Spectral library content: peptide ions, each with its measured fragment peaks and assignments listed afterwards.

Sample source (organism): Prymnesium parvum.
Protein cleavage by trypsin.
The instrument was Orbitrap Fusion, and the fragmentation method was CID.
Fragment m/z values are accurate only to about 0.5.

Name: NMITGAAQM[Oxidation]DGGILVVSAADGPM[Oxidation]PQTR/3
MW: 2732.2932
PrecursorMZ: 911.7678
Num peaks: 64
311.15 74
457.27 86
460.33 75 b4
501.28 578 y4
588.23 177 b6
611.38 100
628.11 86
648.38 69 y5
718.29 117
727.06 82
738.32 83
744.83 320 b15^2+
745.45 689 y6
746.45 69 y6 isotope
786.41 81 y15^2+
794.37 360 b16^2+
801.94 170
802.52 999 y7
803.30 111
828.91 105 b17-H2O^2+
829.37 86
831.31 118
838.05 114 b17^2+
838.62 71
853.48 85
864.43 290 b18-H2O^2+
867.35 82
875.64 91
890.70 73
893.99 164
899.46 152 y8-H2O
900.02 156
902.45 105
902.95 150
917.30 126 y8
970.38 136 y9-H2O
988.42 239 y9
989.29 89 y9 isotope
995.22 73 b21^2+
1013.51 89
1029.02 72 y20-H2O^2+
1059.67 66 y10
1069.88 67
1073.41 81 y21^2+
1073.94 69
1108.04 93 b23-H2O^2+
1112.45 74
1113.64 74
1116.58 78
1128.49 162 y11-H2O or y23-H2O^2+
1146.54 185 y11
1178.98 67 y24-H2O^2+
1188.09 87 y24^2+
1227.64 80 y12-H2O
1229.46 76 b25^2+
1236.57 80
1245.60 80 y12
1276.53 112 b13
1280.13 73
1280.55 137 b26^2+
1389.65 109 b14
1488.58 171 b15
1488.96 76
1587.72 218 b16
Match probability: 90%
Other contenders: NM[Oxidation]ITGAAQMDGGILVVSAADGPM[Oxidation]PQTR, 5%

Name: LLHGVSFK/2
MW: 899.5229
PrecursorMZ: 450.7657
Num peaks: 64
147.19 34 y1
169.06 21
175.15 45
199.17 130 a2
201.12 49
203.14 57
205.10 49
227.21 73 b2
290.22 32
298.14 37
307.13 27
314.20 40
336.32 23 a3
337.67 999 y6^2+
338.28 44
339.64 52
345.10 24
346.15 28 b3-H2O
350.29 23
355.24 36
357.88 74
364.24 205 b3
374.22 22
375.22 22
381.26 37 y3
385.23 21
393.37 29
394.20 102 y7^2+
403.22 35 b4-H2O
412.26 35
413.38 21
419.73 31
421.10 48
428.68 27
432.66 46
433.29 266
439.18 23
441.23 176
441.77 577 precursor-H2O^2+
444.55 56
468.29 22
480.23 81 y4
487.27 31
488.31 55
489.36 23
520.36 37 b5
537.32 276 y5
546.29 47
584.31 21
586.35 73
587.38 47
593.40 23
609.29 24
613.39 22
644.39 49
673.45 47
674.39 440 y6
696.35 105
697.39 107
698.45 45
699.42 52
700.47 31
753.37 33
754.45 35 b7
Match probability: 99%

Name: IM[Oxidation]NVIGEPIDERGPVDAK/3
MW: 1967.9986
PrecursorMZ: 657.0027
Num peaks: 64
218.17 84 y2
261.06 138 b2
298.22 53
299.33 31
317.26 35
361.25 67
375.21 82 b3
389.14 34
430.31 45
436.26 90
446.31 116 a4
456.32 36
457.24 38 b4-NH3
474.27 386 b4
498.70 47
499.16 55
517.11 32
540.56 213
548.39 36
549.27 41
549.85 104 b10^2+
562.77 38
567.28 28
570.34 50
587.31 117 b5
598.79 174 y11^2+
612.28 198
613.28 52
619.33 66
623.91 116
630.29 52
635.62 57
638.29 75
638.76 195
639.29 46
644.79 42
647.30 77
647.88 247
648.32 69
682.42 221
683.52 116
691.87 377 y13^2+
748.41 999 y14^2+
773.45 40 b7
795.54 50
797.89 123 y15^2+
854.65 27
854.95 665 y16^2+
855.67 27
856.39 27
871.48 38 y8
876.46 173 b16^2+
912.86 28
913.50 28
928.42 67 y17^2+
933.91 54
995.57 41
996.45 100
997.47 92
1094.64 33
1095.59 49
1097.64 40
1098.41 66
1165.64 35
Match probability: 99%

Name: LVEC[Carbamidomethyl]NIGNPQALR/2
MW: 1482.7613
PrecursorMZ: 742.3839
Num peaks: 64
244.24 91
276.24 216
277.18 101
288.27 181 y2
289.06 144
359.18 94 y3
389.25 352
390.13 116
432.36 82
453.17 96
499.20 118
502.33 105 b4
536.22 110
571.80 92 y10^2+
584.34 946 y5
599.19 87 b5-NH3
612.15 90
615.29 86
619.50 104
623.37 109
624.36 95
636.32 414 y11^2+
660.25 87
660.75 118
677.77 247
678.23 360
682.29 202
698.49 180 y6
710.55 144
711.38 184 b6-H2O
711.80 102
712.44 180
723.22 119
723.67 105
724.19 296
725.44 122
729.37 361 b6
732.77 193
733.34 538 precursor-H2O^2+
733.77 136
748.31 121
755.40 999 y7
810.85 111
811.41 100
868.48 319 y8
870.43 222
871.26 114
872.41 116 a8
883.42 352 b8-NH3
900.52 212 b8
982.56 252 y9
1024.54 118
1030.40 128
1031.45 290
1032.38 237
1125.58 125 b10
1142.55 192 y10
1194.63 176
1195.50 288
1196.51 95
1208.51 95
1270.46 114
1309.45 133
1309.95 89
Match probability: 99%